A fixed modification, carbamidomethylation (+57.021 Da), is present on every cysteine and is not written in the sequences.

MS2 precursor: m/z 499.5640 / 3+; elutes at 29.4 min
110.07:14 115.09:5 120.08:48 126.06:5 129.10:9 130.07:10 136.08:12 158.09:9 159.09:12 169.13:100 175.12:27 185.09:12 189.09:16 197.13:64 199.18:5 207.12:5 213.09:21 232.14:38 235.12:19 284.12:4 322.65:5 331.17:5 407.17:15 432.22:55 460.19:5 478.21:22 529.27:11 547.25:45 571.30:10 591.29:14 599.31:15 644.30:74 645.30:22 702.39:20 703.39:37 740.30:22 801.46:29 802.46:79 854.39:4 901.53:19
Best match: FDPHGDAIPDAEGR
Assignment confidence: 90%
Mods: none | Precursor mass error: +0.7 ppm | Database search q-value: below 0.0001 | Measured neutral mass: 1495.670 Da | Order taken from the database: F1-A7, A11-E12
Peak labels: {"175.12": "y1", "232.14": "y2", "432.22": "y4", "547.25": "y5", "644.30": "y6", "322.65": "y6 2+", "740.30": "b7", "158.09": "y1-NH3", "284.12": "internal PDA", "407.17": "internal DPHG", "478.21": "internal PHGDA", "591.29": "internal PHGDAI", "110.07": "imm H", "120.08": "imm F"}

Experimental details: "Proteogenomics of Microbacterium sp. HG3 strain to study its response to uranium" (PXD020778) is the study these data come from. In terms of species, the sample is from Microbacterium sp. Experimental condition: strain: HG3. Protease used: trypsin. Spectrometer: Q Exactive HF.